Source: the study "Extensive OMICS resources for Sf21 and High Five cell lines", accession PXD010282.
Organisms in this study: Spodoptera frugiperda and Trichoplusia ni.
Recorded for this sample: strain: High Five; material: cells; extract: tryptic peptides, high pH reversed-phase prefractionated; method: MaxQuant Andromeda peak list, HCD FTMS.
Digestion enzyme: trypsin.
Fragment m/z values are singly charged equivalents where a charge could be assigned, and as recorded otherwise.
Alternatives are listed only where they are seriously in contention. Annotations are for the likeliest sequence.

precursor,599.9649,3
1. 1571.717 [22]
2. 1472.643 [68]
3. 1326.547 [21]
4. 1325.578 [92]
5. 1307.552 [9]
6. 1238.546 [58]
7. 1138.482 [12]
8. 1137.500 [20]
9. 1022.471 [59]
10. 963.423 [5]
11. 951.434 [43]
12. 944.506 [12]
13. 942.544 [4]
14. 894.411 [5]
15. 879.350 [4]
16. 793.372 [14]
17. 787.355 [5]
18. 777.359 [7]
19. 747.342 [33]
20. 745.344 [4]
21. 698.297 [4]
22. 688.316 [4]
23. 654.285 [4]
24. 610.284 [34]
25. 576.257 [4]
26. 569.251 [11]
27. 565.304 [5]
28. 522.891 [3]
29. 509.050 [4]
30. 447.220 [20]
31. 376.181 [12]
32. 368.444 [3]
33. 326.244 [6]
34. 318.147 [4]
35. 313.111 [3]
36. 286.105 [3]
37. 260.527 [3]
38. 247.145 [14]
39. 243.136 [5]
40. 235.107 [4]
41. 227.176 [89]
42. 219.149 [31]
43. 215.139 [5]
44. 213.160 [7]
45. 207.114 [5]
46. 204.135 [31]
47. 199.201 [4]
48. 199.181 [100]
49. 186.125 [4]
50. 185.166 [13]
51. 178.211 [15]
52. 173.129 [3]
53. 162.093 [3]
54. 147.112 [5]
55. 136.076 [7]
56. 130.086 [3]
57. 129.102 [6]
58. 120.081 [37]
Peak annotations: y1+ +K (147.11) | y2+ +G (204.14) | y4+ +GD (376.18) | y5+ +A (447.22) | y6+ +Y (610.28) | y7+ +H (747.34) | y8+ +F (894.41) | y9+ +G (951.43) | y10+ +A (1022.47) | y11+ +D (1137.50) | y11++ (569.25) | y12+ +T (1238.55) | y13+ +S (1325.58) | y14+ +F (1472.64) | y15+ +V (1571.72) | b2+ +LL (227.18) | b3+ +V (326.24) | y1-H2O+ (129.10) | y1-NH3+ (130.09) | y2-H2O+ (186.13) | y13-H2O++ (654.29) | y15-H2O++ (777.36) | a2+ (199.18) | int(LV-CO) (185.17) | int(FS-CO) (207.11) | int(LV) (213.16) | int(VF-CO) (219.15) | int(FS) (235.11) | int(VF) (247.15) | imm. F (120.08) | imm. Y (136.08)
Proposed sequence: LLVFSTDAGFHYAGDGK
Est. probability: 99%
Not ruled out: none
Modifications: none
Mass error: -0.3 ppm
Bond coverage: 14 of 16
Measured neutral mass: 1796.873 Da